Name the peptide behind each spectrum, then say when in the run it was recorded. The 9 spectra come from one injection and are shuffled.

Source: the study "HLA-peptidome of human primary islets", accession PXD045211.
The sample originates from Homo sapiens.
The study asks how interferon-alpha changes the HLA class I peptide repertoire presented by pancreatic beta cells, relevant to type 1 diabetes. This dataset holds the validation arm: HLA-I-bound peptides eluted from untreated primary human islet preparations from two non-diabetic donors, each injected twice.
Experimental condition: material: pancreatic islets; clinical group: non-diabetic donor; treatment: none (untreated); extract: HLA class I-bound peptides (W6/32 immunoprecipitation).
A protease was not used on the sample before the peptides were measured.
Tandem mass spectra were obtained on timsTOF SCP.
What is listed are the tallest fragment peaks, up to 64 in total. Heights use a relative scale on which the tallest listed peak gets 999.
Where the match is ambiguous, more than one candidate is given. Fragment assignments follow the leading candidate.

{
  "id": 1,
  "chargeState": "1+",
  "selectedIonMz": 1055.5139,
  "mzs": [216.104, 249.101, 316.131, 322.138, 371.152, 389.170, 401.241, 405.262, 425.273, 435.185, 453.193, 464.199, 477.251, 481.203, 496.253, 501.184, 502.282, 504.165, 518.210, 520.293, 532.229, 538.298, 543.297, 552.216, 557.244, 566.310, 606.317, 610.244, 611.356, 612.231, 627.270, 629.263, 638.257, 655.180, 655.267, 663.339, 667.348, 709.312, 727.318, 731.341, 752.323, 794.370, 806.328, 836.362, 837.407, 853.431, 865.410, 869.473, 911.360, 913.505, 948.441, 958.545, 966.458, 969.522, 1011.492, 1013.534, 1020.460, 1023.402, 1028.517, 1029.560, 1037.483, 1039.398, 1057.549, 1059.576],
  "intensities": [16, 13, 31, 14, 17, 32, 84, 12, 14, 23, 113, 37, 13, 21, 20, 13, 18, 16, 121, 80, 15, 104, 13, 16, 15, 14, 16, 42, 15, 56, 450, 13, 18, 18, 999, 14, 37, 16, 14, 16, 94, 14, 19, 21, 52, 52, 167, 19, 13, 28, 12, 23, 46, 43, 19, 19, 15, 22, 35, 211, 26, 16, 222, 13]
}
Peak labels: 401.241 -> y4; 538.298 -> y5; 667.348 -> y6; 853.431 -> y7; 389.170 -> b3; 518.210 -> b4; 655.267 -> b5; 752.323 -> b6; 865.410 -> b7; 966.458 -> b8; 520.293 -> y5-H2O; 948.441 -> b8-H2O; 627.270 -> a5; 837.407 -> a7; 1037.483 -> p-H2O; 316.131 -> internal WE; 435.185 -> internal WEH-H2O; 453.193 -> internal WEH; 477.251 -> internal EHPI
Candidate peptides: {"AMWEHPITA": "99%"}
Recorded at 36.5 min

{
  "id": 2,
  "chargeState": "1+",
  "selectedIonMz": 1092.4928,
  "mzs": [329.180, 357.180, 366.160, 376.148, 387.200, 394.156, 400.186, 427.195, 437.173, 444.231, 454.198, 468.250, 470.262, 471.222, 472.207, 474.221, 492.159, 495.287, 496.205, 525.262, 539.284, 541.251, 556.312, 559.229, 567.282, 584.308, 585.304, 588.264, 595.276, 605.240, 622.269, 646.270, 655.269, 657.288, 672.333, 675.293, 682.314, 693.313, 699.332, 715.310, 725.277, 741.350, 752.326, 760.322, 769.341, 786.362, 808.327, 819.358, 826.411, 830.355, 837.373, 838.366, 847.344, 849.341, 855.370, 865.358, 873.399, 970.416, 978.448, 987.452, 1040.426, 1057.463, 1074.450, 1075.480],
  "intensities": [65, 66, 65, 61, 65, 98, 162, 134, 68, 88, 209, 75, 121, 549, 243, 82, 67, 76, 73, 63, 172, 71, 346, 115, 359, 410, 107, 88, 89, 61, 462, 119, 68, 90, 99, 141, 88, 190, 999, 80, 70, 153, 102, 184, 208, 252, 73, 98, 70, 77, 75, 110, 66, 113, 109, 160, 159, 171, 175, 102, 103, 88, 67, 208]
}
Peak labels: 394.156 -> y4; 622.269 -> y6; 693.313 -> y7; 808.327 -> y8; 865.358 -> y9; 978.448 -> y10; 400.186 -> b4; 471.222 -> b5; 584.308 -> b6; 699.332 -> b7; 786.362 -> b8; 873.399 -> b9; 987.452 -> b10; 376.148 -> y4-H2O; 492.159 -> y5-NH3; 605.240 -> y6-NH3; 675.293 -> y7-H2O; 847.344 -> y9-H2O; 454.198 -> b5-NH3; 567.282 -> b6-NH3; 682.314 -> b7-NH3; 769.341 -> b8-NH3; 855.370 -> b9-H2O; 970.416 -> b10-NH3; 556.312 -> a6; 1075.480 -> p-NH3; 357.180 -> internal LGDA; 585.304 -> b6 isotope
Candidate peptides: {"NLGDALDSSNS": "99%"}
Recorded at 33.4 min

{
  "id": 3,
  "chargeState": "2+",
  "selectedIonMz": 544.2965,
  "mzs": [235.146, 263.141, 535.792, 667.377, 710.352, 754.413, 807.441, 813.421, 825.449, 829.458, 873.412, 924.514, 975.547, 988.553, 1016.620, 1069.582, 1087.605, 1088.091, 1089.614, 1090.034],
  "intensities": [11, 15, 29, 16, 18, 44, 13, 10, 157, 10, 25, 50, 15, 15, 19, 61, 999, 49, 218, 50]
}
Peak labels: 667.377 -> y5; 754.413 -> y6; 825.449 -> y7; 924.514 -> y8; 263.141 -> b2; 813.421 -> b7; 807.441 -> y7-H2O; 235.146 -> a2; 535.792 -> p-NH3++
Candidate peptides: {"YVASTKYQK": "99%"}
Recorded at 11.5 min

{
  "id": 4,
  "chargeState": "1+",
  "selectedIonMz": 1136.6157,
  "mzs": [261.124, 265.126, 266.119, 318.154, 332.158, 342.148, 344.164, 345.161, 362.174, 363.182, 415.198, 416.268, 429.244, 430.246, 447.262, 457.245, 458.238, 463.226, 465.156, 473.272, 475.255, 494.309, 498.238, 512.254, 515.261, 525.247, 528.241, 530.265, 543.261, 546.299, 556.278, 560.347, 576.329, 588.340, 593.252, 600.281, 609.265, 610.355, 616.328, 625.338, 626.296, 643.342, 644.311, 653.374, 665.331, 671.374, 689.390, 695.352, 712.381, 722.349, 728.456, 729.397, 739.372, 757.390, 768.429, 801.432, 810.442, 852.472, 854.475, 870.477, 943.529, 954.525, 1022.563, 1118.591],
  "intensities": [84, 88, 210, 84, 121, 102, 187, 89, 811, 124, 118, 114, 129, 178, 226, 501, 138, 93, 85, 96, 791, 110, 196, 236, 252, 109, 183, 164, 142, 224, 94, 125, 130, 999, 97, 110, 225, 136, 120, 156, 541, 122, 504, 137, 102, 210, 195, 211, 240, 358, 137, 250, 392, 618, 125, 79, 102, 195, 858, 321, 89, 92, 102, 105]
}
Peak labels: 854.475 -> y7; 1022.563 -> y9; 543.261 -> b5; 644.311 -> b6; 757.390 -> b7; 870.477 -> b8; 525.247 -> b5-H2O; 626.296 -> b6-H2O; 739.372 -> b7-H2O; 852.472 -> b8-H2O; 515.261 -> a5; 729.397 -> a7; 1118.591 -> p-H2O; 332.158 -> internal APY; 344.164 -> internal PYT-H2O; 362.174 -> internal PYT; 475.255 -> internal PYTI; 530.265 -> internal PAPYT; 588.340 -> internal PYTII; 643.342 -> internal PAPYTI; 689.390 -> internal PYTIIT; 345.161 -> internal PYT-H2O isotope; 363.182 -> internal PYT isotope
Candidate peptides: {"NPAPYTIITF": "99%"}
Recorded at 66.0 min

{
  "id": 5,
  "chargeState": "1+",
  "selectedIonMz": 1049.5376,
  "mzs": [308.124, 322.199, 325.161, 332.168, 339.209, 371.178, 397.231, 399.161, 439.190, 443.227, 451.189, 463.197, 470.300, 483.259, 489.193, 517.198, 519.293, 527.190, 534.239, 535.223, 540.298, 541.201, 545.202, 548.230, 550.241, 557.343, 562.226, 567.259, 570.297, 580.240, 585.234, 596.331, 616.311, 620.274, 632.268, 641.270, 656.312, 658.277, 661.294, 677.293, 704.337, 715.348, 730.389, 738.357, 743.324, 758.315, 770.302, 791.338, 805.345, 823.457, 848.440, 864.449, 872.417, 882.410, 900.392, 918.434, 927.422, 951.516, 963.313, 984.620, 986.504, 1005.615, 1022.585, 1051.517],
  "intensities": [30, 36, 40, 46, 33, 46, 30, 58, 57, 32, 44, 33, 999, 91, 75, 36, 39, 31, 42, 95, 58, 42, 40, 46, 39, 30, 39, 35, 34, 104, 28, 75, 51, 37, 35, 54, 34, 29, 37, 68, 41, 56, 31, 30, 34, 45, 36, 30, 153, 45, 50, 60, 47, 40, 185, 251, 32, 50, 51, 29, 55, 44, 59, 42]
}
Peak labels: 470.300 -> y4; 864.449 -> y8; 580.240 -> b6; 677.293 -> b7; 805.345 -> b8; 918.434 -> b9; 540.298 -> y5-NH3; 562.226 -> b6-H2O; 308.124 -> internal YSG; 339.209 -> internal PQL
Candidate peptides: {"GQYSGSPQLL": "99%"}
Recorded at 42.2 min

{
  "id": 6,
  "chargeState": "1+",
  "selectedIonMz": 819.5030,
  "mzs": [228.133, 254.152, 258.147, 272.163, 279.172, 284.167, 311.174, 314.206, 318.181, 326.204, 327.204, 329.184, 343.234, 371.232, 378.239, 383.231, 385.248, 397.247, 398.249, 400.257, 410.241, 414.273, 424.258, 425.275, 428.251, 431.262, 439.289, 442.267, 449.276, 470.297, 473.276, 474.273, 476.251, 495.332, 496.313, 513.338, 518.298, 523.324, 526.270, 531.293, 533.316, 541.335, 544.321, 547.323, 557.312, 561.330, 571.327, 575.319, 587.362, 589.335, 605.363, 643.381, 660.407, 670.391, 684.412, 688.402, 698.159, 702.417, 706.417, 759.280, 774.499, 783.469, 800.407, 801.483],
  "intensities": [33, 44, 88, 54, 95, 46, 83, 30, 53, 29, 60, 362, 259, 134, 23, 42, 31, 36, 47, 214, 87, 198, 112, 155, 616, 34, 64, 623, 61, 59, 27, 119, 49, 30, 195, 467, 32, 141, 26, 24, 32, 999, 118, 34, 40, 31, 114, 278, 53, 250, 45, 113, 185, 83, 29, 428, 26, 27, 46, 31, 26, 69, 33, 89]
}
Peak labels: 279.172 -> y2; 378.239 -> y3; 449.276 -> y4; 605.363 -> y6; 706.417 -> y7; 272.163 -> b3; 371.232 -> b4; 442.267 -> b5; 541.335 -> b6; 688.402 -> b7; 431.262 -> y4-H2O; 424.258 -> b5-H2O; 523.324 -> b6-H2O; 670.391 -> b7-H2O; 343.234 -> a4; 414.273 -> a5; 513.338 -> a6; 660.407 -> a7; 801.483 -> p-H2O; 228.133 -> internal GVA; 258.147 -> internal TGV; 318.181 -> internal AVF; 327.204 -> internal GVAV; 329.184 -> internal TGVA
Candidate peptides: {"ITGVAVFL": "98%"}
Recorded at 65.8 min

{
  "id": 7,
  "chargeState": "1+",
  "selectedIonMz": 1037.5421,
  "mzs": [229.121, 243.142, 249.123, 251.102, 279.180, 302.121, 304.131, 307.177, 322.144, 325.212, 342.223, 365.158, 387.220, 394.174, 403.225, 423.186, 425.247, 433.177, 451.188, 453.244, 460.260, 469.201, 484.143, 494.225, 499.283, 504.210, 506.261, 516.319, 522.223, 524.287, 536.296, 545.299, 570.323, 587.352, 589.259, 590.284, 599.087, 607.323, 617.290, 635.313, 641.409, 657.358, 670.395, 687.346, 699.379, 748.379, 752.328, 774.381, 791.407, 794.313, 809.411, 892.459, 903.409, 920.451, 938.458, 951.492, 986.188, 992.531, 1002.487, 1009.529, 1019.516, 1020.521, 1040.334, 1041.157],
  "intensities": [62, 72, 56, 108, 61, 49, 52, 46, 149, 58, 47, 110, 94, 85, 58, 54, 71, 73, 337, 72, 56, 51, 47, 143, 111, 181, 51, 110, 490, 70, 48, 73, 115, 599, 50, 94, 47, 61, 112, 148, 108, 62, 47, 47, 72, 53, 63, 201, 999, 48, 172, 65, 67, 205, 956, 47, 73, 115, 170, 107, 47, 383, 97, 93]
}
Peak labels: 403.225 -> y3; 516.319 -> y4; 587.352 -> y5; 251.102 -> b2; 322.144 -> b3; 451.188 -> b4; 522.223 -> b5; 635.313 -> b6; 791.407 -> b7; 920.451 -> b8; 229.121 -> y2-H2O; 499.283 -> y4-NH3; 570.323 -> y5-NH3; 699.379 -> y6-NH3; 433.177 -> b4-H2O; 504.210 -> b5-H2O; 617.290 -> b6-H2O; 774.381 -> b7-NH3; 903.409 -> b8-NH3; 423.186 -> a4; 494.225 -> a5; 892.459 -> a8; 1019.516 -> p-H2O; 1020.521 -> p-NH3
Candidate peptides: {"SYAEALREV": "99%"}
Recorded at 34.6 min

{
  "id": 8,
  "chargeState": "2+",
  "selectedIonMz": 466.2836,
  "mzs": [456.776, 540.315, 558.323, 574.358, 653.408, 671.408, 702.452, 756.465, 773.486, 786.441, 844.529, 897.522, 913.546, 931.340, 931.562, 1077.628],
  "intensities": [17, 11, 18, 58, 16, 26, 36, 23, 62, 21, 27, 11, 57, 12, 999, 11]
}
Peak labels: 574.358 -> y5; 702.452 -> y6; 773.486 -> y7; 844.529 -> y8; 558.323 -> b6; 671.408 -> b7; 756.465 -> y7-NH3; 540.315 -> b6-H2O; 653.408 -> b7-H2O; 931.562 -> p
Candidate peptides: {"SAAKSLLNK": "99%"}
Recorded at 9.3 min

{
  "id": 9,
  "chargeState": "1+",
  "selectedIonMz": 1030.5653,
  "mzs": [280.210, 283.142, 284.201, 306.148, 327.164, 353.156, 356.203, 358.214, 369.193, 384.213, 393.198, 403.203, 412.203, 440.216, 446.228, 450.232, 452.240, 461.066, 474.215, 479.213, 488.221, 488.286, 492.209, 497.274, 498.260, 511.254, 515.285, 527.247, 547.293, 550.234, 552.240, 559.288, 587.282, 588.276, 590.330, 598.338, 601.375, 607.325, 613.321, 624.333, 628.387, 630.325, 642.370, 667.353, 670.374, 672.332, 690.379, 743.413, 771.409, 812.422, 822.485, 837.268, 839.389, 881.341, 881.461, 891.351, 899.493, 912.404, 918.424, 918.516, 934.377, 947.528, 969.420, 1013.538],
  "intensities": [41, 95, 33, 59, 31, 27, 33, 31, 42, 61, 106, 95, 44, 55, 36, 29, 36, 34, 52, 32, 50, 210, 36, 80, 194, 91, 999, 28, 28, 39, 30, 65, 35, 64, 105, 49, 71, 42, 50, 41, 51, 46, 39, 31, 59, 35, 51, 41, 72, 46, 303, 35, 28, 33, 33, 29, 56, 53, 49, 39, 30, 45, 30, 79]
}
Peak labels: 515.285 -> y5; 628.387 -> y6; 822.485 -> y8; 306.148 -> b3; 403.203 -> b4; 613.321 -> b6; 670.374 -> b7; 899.493 -> b9; 497.274 -> y5-H2O; 498.260 -> b5-H2O; 881.461 -> b9-H2O; 642.370 -> a7; 1013.538 -> p-NH3; 283.142 -> internal PGQ; 590.330 -> internal PPLPGQ
Candidate peptides: {"(pyro)-QPPPLPGQTL": "99%"}
Recorded at 60.3 min